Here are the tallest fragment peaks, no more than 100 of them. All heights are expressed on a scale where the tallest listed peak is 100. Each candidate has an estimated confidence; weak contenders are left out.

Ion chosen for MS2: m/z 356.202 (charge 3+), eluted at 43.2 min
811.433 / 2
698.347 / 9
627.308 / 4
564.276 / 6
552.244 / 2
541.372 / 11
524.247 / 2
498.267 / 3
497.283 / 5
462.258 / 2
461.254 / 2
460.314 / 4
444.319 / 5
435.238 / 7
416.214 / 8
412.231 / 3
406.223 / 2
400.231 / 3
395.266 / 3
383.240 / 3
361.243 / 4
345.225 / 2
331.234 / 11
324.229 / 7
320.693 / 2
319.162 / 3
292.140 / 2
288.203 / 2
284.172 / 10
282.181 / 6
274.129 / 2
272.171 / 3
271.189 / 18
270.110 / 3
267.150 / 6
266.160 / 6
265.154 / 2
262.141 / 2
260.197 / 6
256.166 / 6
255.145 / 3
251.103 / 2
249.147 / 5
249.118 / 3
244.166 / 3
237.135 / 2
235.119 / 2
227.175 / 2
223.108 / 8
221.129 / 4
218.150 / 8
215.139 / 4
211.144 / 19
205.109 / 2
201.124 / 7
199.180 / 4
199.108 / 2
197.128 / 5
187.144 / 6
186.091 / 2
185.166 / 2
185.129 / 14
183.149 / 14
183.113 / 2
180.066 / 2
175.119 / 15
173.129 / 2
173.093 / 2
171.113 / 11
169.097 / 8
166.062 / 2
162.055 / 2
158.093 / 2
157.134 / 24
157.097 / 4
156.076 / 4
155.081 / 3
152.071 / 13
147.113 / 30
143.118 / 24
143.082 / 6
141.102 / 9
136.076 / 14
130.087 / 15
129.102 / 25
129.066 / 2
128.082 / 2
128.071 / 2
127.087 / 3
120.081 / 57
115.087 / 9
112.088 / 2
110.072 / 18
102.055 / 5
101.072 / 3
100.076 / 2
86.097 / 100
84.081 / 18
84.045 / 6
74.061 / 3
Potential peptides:
* IAALAEDVHK | 99%
Modifications: none
Theoretical neutral mass: 1065.5819 Da
Explained intensity: 40%
Bonds covered: 8 of 9
Organism: Caenorhabditis elegans
Neutral mass: 1065.584 Da
Order not fixed by the main ion series: I1-A2
Peak annotations:
86.10: imm. L/I
147.11: y1
129.10: y1-H2O
157.13: a2
110.07: imm. H
84.08: imm. K-NH3
130.09: y1-NH3
185.13: b2
284.17: y2
698.35: y6
84.05: imm. E-H2O
256.17: b3
266.16: y2-H2O
102.06: imm. E
627.31: y5
74.06: y1²⁺
383.24: y3
498.27: y4
811.43: y7
406.22: y7²⁺

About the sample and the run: Organisms in this study: Caenorhabditis elegans and Homo sapiens. Digest: trypsin. Acquisition: HCD on Q Exactive HF.